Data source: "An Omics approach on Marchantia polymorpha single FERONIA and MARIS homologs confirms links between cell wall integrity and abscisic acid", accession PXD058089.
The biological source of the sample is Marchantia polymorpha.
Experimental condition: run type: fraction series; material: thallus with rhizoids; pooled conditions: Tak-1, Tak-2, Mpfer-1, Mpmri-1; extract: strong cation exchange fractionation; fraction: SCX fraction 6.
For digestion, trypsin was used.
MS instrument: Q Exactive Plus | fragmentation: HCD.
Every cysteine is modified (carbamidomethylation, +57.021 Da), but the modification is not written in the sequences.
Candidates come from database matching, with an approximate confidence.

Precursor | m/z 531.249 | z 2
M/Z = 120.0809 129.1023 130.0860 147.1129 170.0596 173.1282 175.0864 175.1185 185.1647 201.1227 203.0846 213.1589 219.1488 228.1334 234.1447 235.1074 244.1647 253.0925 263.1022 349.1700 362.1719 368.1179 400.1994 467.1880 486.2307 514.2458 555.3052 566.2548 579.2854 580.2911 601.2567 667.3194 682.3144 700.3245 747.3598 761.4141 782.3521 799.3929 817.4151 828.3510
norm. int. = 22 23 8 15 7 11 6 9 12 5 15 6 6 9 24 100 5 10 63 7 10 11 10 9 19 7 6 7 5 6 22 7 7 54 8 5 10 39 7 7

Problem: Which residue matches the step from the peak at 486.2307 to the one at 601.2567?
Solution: For a gap of 115.0260, the match is aspartate (D), with residue mass 115.0269.

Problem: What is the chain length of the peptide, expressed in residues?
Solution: Residue count: 9.

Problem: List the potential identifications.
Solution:
1) DFVVDHDSK [near certain]

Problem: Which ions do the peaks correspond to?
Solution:
ion	m/z
y1	147.1129
y2	234.1447
y3	349.1700
y4	486.2307
y5	601.2567
y6	700.3245
y7	799.3929
y7++	400.1994
b2	263.1022
b3	362.1719
b7	828.3510
y1-H2O	129.1023
y1-NH3	130.0860
y6-H2O	682.3144
a2	235.1074
internal DH	253.0925
internal DHD	368.1179
internal VDHD	467.1880
imm(F)	120.0809

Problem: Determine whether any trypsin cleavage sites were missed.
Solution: None present.

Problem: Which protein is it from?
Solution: protein-disulfide reductase (Mp_3g20240, A0AAF6B2V3), residues 374 to 382.

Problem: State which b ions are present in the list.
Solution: b2, b3 and b7.